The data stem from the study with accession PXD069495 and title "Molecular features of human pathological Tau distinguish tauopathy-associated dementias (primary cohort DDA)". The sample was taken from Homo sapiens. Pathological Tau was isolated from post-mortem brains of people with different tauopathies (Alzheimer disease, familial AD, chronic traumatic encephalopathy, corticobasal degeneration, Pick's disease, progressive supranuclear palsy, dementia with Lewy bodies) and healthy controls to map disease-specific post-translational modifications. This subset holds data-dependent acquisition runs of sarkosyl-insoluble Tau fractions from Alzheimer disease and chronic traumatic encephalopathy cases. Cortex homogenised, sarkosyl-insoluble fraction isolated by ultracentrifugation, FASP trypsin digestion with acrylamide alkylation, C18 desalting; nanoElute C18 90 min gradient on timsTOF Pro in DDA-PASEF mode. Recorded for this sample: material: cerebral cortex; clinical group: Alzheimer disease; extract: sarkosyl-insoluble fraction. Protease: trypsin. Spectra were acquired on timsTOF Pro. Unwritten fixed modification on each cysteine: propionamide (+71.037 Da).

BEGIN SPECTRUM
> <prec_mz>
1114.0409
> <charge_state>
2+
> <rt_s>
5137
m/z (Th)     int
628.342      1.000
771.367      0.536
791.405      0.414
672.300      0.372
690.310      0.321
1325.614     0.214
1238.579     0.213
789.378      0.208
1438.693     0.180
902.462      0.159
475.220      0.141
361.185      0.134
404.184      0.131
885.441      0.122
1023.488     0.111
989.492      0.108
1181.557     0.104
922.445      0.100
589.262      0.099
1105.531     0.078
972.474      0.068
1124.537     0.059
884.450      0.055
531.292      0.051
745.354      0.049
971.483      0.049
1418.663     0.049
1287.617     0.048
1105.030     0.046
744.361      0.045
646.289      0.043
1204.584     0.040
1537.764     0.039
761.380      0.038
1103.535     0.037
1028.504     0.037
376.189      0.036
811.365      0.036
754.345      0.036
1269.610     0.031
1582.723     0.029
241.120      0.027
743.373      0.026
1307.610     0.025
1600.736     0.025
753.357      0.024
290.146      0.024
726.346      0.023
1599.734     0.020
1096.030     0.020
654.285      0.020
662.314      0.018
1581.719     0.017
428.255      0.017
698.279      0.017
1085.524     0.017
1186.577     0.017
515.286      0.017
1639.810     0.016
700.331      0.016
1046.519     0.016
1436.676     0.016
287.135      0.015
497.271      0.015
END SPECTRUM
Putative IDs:
- [Delta:H(2)C(2)]-DLYANTVLSGGSTMYPGIADR	0.35
Annotation: 628.342 -> y6+, 791.405 -> y7+, 361.185 -> y3+, 1023.488 -> y9+, 922.445 -> y8+, 1105.531 -> p-NH3++, 531.292 -> y5+, 1418.663 -> b14-H2O+, 1287.617 -> b13-H2O+, 1105.030 -> p-H2O++, 1204.584 -> b12+, 1582.723 -> b15-NH3+, 1600.736 -> b15+ isotope, 290.146 -> y2+, 1599.734 -> b15+, 1581.719 -> b15-H2O+, 1186.577 -> b12-H2O+, 1436.676 -> b14+, 287.135 -> internal-ANT